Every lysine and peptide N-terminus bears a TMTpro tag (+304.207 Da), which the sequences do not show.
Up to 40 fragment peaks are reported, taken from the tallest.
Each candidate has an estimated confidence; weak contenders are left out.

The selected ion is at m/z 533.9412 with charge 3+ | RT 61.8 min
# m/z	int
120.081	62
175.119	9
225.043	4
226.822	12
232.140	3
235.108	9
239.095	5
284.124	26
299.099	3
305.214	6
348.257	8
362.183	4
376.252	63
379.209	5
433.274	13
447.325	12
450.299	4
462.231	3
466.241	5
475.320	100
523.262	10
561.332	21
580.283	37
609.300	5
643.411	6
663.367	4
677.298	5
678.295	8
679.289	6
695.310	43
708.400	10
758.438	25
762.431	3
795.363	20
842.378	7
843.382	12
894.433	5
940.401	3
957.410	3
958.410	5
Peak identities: 175.119 y1 +R | 232.140 y2 +G | 379.209 y3 +F | 466.241 y4 +S | 523.262 y5 +G | 580.283 y6 +G | 695.310 y7 +N[Deamidated] | 842.378 y8 +F | 957.410 y9 +D | 376.252 b1 +A | 475.320 b2 +V | 643.411 b4 +PA | 758.438 b5 +D | 362.183 y3-NH3 | 677.298 y7-H2O | 348.257 a1 | 447.325 a2 | 235.108 int(SF) | 284.124 int(PAD) | 120.081 Imm-F | 305.214 intact tag
Ranking:
#1 AVPADFN[Deamidated]GGSFGR (0.99)
PTMs: deamidation on N7; Elemental formula: C65[13C]7H107N17[15N]2O22; Matched intensity: 75%; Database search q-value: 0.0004; Precursor neutral mass: 1598.802 Da; Residues whose order the peaks leave open: P3-A4

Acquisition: The protein sample was treated with trypsin for digestion. Instrument | Orbitrap Fusion Lumos.